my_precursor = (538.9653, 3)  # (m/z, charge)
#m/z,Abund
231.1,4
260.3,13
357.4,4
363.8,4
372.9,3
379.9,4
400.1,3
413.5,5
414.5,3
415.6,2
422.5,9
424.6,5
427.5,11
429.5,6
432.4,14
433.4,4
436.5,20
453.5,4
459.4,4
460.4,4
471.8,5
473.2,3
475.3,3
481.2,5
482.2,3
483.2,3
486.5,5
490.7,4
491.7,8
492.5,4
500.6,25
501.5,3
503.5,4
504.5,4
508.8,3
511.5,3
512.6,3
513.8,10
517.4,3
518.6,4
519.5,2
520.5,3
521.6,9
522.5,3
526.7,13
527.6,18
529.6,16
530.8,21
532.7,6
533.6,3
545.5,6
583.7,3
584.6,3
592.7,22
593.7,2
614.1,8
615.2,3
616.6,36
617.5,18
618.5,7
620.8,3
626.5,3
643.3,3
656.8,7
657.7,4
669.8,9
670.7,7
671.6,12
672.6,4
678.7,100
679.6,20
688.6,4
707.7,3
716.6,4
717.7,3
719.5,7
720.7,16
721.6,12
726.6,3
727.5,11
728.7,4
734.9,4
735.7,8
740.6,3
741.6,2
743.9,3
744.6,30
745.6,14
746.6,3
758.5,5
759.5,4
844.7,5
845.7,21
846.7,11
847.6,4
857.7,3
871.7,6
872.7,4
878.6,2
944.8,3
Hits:
  KREDAASIQALGDLK (99%)
PTMs: none | Chemical formula: C68H119N21O24 | Precursor error: +0.2 ppm | Matched intensity: 49% | Backbone bonds with an ion: 8 of 14 | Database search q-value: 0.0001
Fragment matches: 260.3 = y2, 427.5 = b8-H2O²⁺, 432.4 = y4, 433.4 = y4 isotope, 436.5 = b8²⁺, 491.7 = b9-H2O²⁺, 500.6 = b9²⁺, 529.6 = b4, 545.5 = y5, 592.7 = b11²⁺ or y12-H2O²⁺, 616.6 = y6, 617.5 = y6 isotope, 669.8 = b13-H2O²⁺, 671.6 = b6, 672.6 = b6 isotope, 678.7 = b13²⁺, 727.5 = y7-NH3, 728.7 = y7-NH3 isotope, 744.6 = y7, 745.6 = y7 isotope, 758.5 = b7, 857.7 = y8, 871.7 = b8, 872.7 = b8 isotope, 944.8 = y9

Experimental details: The sample was obtained from Selaginella moellendorffii. The proteins underwent trypsin digestion. Instrument for these spectra: Orbitrap Fusion Lumos. The fragment scans are low resolution (about ±0.5 m/z).